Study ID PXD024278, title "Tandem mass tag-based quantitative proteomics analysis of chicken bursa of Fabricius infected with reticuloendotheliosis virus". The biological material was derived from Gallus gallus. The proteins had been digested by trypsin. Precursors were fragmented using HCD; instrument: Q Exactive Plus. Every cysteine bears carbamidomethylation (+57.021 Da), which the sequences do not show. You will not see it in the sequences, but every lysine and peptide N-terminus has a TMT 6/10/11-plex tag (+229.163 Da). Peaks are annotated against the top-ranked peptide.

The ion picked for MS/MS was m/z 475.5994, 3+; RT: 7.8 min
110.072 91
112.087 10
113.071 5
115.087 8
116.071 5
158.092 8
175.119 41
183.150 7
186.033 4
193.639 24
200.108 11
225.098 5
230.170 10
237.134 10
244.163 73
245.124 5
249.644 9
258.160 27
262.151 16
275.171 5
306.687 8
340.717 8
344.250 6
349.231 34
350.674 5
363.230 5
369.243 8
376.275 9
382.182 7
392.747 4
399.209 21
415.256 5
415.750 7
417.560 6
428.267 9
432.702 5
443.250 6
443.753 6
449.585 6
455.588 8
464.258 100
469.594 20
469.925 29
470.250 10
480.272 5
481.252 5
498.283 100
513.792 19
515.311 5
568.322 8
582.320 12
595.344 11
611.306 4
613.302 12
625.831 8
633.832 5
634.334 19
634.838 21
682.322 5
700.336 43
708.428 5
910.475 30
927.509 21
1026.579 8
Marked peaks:
175.12	y1 +R
262.15	y2 +S
399.21	y3 +H
200.11	y3^2
498.28	y4 +V
249.64	y4^2
613.30	y5 +D
700.34	y6 +S
350.67	y6^2
910.48	y8 +PI
193.64	b1^2 +R
515.31	b2 +E
258.16	b2^2
306.69	b3^2 +P
363.23	b4^2 +I
927.51	b6 +SD
464.26	b6^2
1026.58	b7 +V
513.79	b7^2
582.32	b8^2 +H
625.83	b9^2 +S
158.09	y1-NH3
245.12	y2-NH3
382.18	y3-NH3
480.27	y4-H2O
481.25	y4-NH3
682.32	y6-H2O
595.34	b3-NH3
708.43	b4-NH3
469.59	precursor-H2O^3
469.93	precursor-NH3^3
225.10	HS internal
237.13	VH internal
110.07	imm. H
112.09	imm. R-NH3
230.17	intact tag
Sequence: REPISDVHSR (0.99)
Mods: only the fixed ones | Molecular formula: C57[13C]4H102N19[15N]O19 | Calculated mass: 1423.7735 Da | Share of listed intensity explained: 71% | Source protein: Nuclear cap-binding protein subunit 3 (NCBP3, Q5ZM19) | Measured neutral mass: 1423.776 Da | Residues the ladder does not order: none